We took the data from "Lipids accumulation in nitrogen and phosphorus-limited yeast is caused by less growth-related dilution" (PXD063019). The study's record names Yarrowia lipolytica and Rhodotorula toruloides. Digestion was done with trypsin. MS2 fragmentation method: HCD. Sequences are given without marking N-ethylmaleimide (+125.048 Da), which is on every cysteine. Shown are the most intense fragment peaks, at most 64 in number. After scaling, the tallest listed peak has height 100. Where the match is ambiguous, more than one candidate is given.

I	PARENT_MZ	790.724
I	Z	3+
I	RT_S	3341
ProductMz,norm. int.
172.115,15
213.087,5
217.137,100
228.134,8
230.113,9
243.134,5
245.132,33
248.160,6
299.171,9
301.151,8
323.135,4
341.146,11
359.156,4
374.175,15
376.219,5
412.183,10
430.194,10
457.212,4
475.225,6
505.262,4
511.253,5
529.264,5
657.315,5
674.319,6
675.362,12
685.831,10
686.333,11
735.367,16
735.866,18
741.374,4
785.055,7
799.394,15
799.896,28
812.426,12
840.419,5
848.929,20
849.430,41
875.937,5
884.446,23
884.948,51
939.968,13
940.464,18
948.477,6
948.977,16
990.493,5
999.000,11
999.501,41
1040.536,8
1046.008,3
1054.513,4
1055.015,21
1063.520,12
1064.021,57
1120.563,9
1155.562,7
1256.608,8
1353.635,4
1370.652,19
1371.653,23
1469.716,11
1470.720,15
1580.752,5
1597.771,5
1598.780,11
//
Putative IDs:
1. MIETQAVQVNTDVEHGLEQTK, probability 99%
Mods: none; Molecular formula: C99H164N28O37S; Calculated mass: 2369.1533 Da; Matched intensity: 69%; Cleavages seen: 16 of 20; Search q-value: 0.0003; Species: Rhodotorula toruloides; Observed mass: 2369.150 Da; Order taken from the database: M1-I2, V13-E14, G16-L17, T20-K21
Peak annotations: a2+ at 217.137; b2+ at 245.132; y14++ isotope at 799.896; y12+ isotope at 1371.653; y16++ at 884.446; y19-NH3++ at 1055.015; y15++ at 848.929; y12+ at 1370.652; y13++ isotope at 735.866; y17-NH3++ isotope at 940.464; y13++ at 735.367; b3+ at 374.175; y14++ at 799.394; y13+ isotope at 1470.720; y17-NH3++ at 939.968; y7+ at 812.426; y6+ at 675.362; y19++ at 1063.520; y12++ isotope at 686.333; y18++ at 999.000; int ETQ-H2O at 341.146; y13+ at 1469.716; int ETQA at 430.194; y12++ at 685.831; int QAV at 299.171; int TQ at 230.113; int VQ at 228.134; y11+ at 1256.608; y9+ at 1040.536; int TQA at 301.151; parent-NH3+++ at 785.055; y10+ at 1155.562; b6+ at 674.319; b4+ at 475.225; y17++ at 948.477; y2+ at 248.160; y18-NH3++ at 990.493; y16-NH3++ at 875.937; y14+ at 1597.771; y15-NH3++ at 840.419; y14-NH3+ at 1580.752; y3+ at 376.219; int IE at 243.134; int ETQ at 359.156; y19-H2O++ at 1054.513; y4+ at 505.262; b4-H2O+ at 457.212; y12-NH3+ at 1353.635